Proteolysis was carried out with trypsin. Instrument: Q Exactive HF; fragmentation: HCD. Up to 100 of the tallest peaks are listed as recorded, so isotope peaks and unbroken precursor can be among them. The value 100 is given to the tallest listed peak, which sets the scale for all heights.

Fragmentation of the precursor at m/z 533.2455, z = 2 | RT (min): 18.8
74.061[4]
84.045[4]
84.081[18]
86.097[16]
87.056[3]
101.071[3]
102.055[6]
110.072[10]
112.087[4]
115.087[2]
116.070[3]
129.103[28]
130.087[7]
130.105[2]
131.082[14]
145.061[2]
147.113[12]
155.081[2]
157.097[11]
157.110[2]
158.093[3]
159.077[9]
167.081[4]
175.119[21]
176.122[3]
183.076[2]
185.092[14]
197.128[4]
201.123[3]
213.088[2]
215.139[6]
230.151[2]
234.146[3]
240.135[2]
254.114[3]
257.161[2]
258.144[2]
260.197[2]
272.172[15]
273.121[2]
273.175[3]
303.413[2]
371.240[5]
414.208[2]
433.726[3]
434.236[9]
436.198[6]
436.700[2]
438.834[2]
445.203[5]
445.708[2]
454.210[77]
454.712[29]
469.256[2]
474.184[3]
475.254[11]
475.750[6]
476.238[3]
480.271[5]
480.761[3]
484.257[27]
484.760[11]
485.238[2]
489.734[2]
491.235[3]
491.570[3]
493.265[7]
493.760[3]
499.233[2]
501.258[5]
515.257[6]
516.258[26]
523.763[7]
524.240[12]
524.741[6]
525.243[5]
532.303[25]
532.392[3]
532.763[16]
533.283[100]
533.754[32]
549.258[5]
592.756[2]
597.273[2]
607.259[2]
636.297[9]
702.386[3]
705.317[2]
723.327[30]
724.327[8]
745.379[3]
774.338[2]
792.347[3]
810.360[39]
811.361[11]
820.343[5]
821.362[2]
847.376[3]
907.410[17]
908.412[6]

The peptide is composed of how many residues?
The peptide has 11 residues.

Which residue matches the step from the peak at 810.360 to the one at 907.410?
The distance between the peaks is 97.050, which fits the residue mass of proline (P), 97.053.

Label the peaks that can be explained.
74.061 → imm T
112.087 → imm R-NH3
131.082 → a(2)
157.110 → y(1)-H2O
158.093 → y(1)-NH3
159.077 → b(2)
175.119 → y(1)
176.122 → y(1) isotope
434.236 → y(4)
445.203 → y(9)-H2O^2+
445.708 → y(9)-H2O^2+ isotope
454.210 → y(9)^2+
454.712 → y(9)^2+ isotope
474.184 → internal-PSSSD
489.734 → y(10)^2+
524.240 → precursor-H2O^2+
524.741 → precursor-H2O^2+ isotope
525.243 → precursor-H2O^2+ 2nd isotope
549.258 → y(5)
636.297 → y(6)
705.317 → y(7)-H2O
723.327 → y(7)
724.327 → y(7) isotope
792.347 → y(8)-H2O
810.360 → y(8)
811.361 → y(8) isotope
907.410 → y(9)
908.412 → y(9) isotope

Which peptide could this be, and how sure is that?
SAPSSSDSATR
How sure: very high, 99%
Other contenders: none found